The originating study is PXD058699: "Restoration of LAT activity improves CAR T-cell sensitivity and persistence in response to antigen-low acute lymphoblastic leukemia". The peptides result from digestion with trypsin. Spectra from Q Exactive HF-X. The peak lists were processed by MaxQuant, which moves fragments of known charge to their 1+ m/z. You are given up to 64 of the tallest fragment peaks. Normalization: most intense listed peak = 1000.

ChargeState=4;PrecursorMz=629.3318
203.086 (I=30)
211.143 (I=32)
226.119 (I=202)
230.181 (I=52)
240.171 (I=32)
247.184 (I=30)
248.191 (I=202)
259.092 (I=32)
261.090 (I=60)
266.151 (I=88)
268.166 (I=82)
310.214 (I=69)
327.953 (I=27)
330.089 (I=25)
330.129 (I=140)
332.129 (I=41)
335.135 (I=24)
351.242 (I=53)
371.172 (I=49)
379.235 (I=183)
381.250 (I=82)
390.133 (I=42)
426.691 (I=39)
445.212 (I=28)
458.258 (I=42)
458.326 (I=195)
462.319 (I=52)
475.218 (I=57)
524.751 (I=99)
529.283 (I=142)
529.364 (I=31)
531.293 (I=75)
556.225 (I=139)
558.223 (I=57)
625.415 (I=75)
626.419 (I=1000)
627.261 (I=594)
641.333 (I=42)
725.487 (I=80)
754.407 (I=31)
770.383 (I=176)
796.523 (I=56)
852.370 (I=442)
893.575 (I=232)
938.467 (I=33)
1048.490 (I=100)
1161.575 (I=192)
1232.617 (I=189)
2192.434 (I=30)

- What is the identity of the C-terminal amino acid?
  That is lysine (K).

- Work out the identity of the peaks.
  248.19: y2
458.33: y4
529.36: y5
626.42: y6
725.49: y7
796.52: y8
893.58: y9
330.13: b2
556.23: b4
627.26: b5
852.37: b7
426.69: b7²⁺
475.22: b8²⁺
1048.49: b9
524.75: b9²⁺
1161.58: b10
1232.62: b11
230.18: y2-H2O
529.28: b5-H3PO4
754.41: b7-H3PO4
203.09: int AM
211.14: int PL
226.12: int PQ
259.09: int EE
261.09: int ME
266.15: int PAP
268.17: int PAV
310.21: int PVI
332.13: int AME
379.24: int PAPL
381.25: int PVIA
390.13: int MEE
445.21: int IAME
641.33: int PVIAME

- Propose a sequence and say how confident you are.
  1) R[Label:13C(6)]S[Phospho]PEAPQPVIAMEEPAVPAPLPK[Label:2H(4)] (99%)

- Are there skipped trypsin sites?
  It has none.